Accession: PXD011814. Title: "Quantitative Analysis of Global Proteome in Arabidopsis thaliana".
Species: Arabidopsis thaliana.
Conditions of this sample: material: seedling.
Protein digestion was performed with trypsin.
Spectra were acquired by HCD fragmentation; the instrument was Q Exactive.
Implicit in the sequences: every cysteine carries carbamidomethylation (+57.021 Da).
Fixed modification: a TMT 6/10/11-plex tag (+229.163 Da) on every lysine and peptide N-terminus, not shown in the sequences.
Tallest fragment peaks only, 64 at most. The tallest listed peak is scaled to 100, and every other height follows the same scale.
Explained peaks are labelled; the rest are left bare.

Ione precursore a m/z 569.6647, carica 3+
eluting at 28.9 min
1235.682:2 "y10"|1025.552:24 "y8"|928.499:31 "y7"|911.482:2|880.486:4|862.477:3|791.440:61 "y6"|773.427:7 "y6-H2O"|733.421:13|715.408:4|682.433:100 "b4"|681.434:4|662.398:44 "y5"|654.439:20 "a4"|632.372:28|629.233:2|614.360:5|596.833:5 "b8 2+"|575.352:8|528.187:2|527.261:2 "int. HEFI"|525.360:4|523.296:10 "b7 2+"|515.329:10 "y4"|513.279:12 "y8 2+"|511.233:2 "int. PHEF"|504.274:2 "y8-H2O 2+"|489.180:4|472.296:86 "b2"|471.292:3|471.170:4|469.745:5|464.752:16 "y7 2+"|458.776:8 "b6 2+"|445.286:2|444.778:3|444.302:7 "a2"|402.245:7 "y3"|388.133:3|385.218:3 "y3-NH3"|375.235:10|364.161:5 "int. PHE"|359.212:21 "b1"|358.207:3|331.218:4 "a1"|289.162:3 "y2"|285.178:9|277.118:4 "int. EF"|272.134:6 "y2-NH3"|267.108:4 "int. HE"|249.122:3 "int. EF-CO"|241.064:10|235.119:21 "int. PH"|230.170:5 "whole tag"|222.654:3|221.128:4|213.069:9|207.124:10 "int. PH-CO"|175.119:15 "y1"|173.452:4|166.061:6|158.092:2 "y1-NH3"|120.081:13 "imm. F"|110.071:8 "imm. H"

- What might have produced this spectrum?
  EIPLPHEFILNR (very high)

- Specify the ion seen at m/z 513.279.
  For m/z 513.279, the assignment is y8 2+: the last 8 residues (PHEFILNR), charge 2+.

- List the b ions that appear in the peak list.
  b1, b2, b4, b6, b7 and b8.

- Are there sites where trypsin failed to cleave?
  Zero missed sites.

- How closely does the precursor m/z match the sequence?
  The error is +0.3 ppm relative to the theoretical m/z of 569.6646.